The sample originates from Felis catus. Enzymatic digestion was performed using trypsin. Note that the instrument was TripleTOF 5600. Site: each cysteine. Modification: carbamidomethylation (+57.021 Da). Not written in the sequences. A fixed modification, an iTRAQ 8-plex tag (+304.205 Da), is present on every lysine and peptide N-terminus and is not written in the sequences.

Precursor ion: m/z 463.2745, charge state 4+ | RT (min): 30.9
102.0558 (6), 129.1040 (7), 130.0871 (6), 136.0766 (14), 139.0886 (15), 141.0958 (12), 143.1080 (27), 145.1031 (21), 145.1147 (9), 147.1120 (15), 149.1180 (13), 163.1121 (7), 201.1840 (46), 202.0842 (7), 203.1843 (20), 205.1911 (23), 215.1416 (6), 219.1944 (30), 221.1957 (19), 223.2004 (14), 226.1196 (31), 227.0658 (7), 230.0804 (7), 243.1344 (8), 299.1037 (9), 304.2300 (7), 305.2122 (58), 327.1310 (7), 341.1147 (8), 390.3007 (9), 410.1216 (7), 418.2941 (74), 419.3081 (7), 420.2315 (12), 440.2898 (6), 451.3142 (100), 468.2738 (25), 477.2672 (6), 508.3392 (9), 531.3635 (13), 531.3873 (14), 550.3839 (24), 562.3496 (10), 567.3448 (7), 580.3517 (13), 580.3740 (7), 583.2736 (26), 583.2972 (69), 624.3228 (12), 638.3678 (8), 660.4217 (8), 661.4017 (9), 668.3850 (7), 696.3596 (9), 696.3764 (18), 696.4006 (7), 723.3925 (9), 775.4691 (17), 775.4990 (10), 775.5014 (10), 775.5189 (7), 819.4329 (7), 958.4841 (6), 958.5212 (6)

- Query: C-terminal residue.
  The residue is lysine (K).

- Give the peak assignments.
  y1 451.3142 | y2 550.3839 | y4 775.4990 | b1 418.2941 | b2 531.3873 | b3 660.4217 | b6-H2O 958.5212 | a1 390.3007 | imm(E) 102.0558 | cleaved tag 305.2122

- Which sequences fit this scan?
  ILEDNSVPQVK
Confidence: 99%
Also possible: nothing close

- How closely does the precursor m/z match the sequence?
  -4.4 ppm, based on a calculated m/z of 463.2765.

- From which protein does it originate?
  Pyruvate dehydrogenase E1 component subunit beta (PDHB, A0ABI7YSZ8), residues 337 to 347.